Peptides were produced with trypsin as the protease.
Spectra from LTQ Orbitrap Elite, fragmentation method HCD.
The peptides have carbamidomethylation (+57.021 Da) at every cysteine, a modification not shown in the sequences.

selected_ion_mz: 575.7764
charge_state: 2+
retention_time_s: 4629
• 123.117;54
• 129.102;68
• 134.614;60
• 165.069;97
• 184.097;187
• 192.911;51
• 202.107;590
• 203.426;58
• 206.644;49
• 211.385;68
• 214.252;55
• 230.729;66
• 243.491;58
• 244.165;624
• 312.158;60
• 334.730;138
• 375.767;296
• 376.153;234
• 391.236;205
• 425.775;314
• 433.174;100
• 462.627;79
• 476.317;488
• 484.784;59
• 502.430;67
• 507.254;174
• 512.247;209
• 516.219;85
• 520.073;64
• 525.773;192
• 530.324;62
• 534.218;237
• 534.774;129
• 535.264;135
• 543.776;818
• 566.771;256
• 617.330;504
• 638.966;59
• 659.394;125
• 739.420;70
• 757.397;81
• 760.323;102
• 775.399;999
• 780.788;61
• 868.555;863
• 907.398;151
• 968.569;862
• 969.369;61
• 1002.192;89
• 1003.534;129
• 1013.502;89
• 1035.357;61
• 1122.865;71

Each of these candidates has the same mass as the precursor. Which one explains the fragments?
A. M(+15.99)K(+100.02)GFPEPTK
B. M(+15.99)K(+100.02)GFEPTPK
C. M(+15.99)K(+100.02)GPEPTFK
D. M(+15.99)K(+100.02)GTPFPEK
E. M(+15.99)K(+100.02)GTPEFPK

E, sequence M(+15.99)K(+100.02)GTPEFPK. For the b and y ions, the match counts are 3 for A, 5 for B, 3 for C, 5 for D and 9 for E.

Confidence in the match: 0.90
Ion assignments: y1-H2O = 129.102 | y2 = 244.165 | b2-CH4SO = 312.158 | b2 = 376.153 | y3 = 391.236 | b3 = 433.174 | b4-H2O = 516.219 | b4 = 534.218 | parent-CH4SO++ = 543.776 | parent-H2O++ = 566.771 | y5 = 617.330 | y7-H2O = 757.397 | b6 = 760.323 | y7 = 775.399 | b7 = 907.398